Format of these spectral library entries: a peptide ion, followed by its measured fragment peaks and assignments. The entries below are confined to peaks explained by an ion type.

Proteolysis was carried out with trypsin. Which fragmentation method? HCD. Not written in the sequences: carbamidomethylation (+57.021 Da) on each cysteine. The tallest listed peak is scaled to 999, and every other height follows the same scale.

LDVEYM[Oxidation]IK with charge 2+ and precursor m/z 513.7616
147.113,"293" [y1]
201.124,"999" [a2]
229.118,"937" [b2]
260.197,"243" [y2]
407.235,"250" [y3]
506.299,"436" [y4-CH4SO]
570.295,"588" [y4]
635.340,"373" [y5-CH4SO]
699.340,"442" [y5]
734.407,"606" [y6-CH4SO]
849.438,"512" [y7-CH4SO]
913.437,"377" [y7]
Estimated confidence: 99%

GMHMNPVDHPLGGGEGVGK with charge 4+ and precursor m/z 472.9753
147.112,"226" [y1]
186.123,"231" [y2-H2O]
204.134,"905" [y2]
225.097,"233" [internal DH-CO]
253.093,"814" [internal DH]
269.105,"157" [internal MH]
303.202,"165" [y3]
308.118,"326" [b3-H2O]
326.127,"697" [b3]
334.635,"184" [b6²⁺]
352.160,"145" [internal VDH]
360.223,"686" [y4]
383.148,"134" [internal HMN]
435.737,"200" [y10²⁺]
449.212,"273" [internal PVDH]
457.165,"331" [b4]
543.214,"128" [a5]
554.183,"337" [b5-NH3]
561.780,"172" [y12²⁺]
571.211,"817" [b5]
603.307,"150" [y7]
659.840,"154" [y14²⁺]
660.331,"753" [y8]
773.411,"247" [y9]
852.460,"145" [y10-H2O]
870.466,"999" [y10]
Estimated confidence: 99%

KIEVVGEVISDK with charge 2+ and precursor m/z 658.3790
147.113,"195" [y1]
224.175,"103" [b2-H2O]
242.186,"175" [b2]
243.134,"99" [internal IE]
262.140,"130" [y2]
286.140,"204" [internal VGE]
349.171,"577" [y3]
354.206,"90" [b3-NH3]
371.229,"173" [b3]
385.206,"175" [internal EVVG]
442.303,"90" [a4]
453.274,"97" [b4-NH3]
462.254,"359" [y4]
470.301,"177" [b4]
541.370,"112" [a5]
561.326,"226" [y5]
569.366,"145" [b5]
649.862,"144" [precursor-NH3²⁺]
747.388,"727" [y7]
755.432,"96" [b7]
846.457,"692" [y8]
854.495,"209" [b8]
945.522,"398" [y9]
1056.557,"132" [y10-H2O]
1057.562,"132" [y10-H2O M+1]
1074.566,"999" [y10]
1187.649,"358" [y11]
Estimated confidence: 99%